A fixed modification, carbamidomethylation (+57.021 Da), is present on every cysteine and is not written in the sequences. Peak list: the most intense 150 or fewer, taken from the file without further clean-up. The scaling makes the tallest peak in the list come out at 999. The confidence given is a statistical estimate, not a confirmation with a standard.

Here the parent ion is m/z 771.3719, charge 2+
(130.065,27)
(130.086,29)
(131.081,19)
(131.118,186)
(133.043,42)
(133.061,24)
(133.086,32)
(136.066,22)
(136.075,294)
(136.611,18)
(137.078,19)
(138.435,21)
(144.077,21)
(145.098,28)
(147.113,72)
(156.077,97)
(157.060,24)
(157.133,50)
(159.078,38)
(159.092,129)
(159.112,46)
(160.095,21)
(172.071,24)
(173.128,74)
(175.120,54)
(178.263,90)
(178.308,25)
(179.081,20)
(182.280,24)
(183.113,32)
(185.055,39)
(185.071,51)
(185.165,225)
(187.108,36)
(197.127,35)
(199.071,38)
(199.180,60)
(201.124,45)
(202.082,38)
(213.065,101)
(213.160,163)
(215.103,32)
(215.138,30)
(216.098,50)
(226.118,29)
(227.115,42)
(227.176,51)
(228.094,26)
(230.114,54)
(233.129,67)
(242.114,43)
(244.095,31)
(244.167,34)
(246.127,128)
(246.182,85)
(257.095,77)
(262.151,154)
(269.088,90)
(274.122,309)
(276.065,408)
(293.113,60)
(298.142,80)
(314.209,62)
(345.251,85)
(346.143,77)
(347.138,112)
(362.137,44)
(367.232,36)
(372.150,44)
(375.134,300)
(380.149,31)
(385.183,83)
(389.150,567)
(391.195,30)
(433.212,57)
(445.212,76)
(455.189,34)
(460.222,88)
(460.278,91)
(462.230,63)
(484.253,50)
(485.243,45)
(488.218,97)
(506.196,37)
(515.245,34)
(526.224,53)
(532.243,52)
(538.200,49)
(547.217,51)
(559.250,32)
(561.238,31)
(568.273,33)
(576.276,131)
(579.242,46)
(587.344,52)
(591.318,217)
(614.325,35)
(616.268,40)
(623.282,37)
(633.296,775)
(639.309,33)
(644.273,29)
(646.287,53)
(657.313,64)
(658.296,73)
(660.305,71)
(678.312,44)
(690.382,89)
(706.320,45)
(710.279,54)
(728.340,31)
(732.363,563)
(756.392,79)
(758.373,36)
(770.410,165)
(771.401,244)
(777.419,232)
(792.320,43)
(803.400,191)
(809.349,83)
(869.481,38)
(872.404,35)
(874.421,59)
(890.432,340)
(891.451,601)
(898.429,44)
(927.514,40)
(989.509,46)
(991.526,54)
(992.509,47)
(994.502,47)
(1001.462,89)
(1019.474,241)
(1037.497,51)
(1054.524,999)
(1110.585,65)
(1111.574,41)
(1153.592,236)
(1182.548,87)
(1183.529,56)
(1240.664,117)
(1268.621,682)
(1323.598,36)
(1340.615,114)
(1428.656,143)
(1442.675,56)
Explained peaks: 147.113 y1, 246.182 y2, 345.251 y3, 460.278 y4, 591.318 y5, 690.382 y6, 777.419 y7, 1054.524 y9, 1153.592 y10, 1268.621 y11, 1428.656 y12, 274.122 b2, 389.150 b3, 488.218 b4, 130.086 y1-NH3, 1037.497 y9-NH3, 706.320 y12-NH3 2+, 246.127 a2, 460.222 a4, 346.143 int VMD, 375.134 int CDV, 445.212 int VMDV, 538.200 int CDVY, 133.043 imm(C(cam)), 136.075 imm(Y), 137.078 imm(Y) isotope
Call: ICDVYNSVMDVVK
Match confidence: confident, 99%
Modifications: only the fixed ones | Elemental formula: C66H108N16O22S2 | Theoretical neutral mass: 1540.7266 Da | Matched intensity: 35% | Cleavages seen: 11 of 12 | Precursor neutral mass: 1540.729 Da

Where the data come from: Taxon: Mus musculus. Sample details: strain: EGFP-SSC cell line; material: spermatogonial stem cell lysate; time: 48 h differentiation co-culture; extract: biotin-streptavidin peptide pull-down, on-bead digest. Digestion protease: trypsin. Instrument of acquisition: Orbitrap Fusion Lumos. Note that fragments of known charge are reported as if singly charged.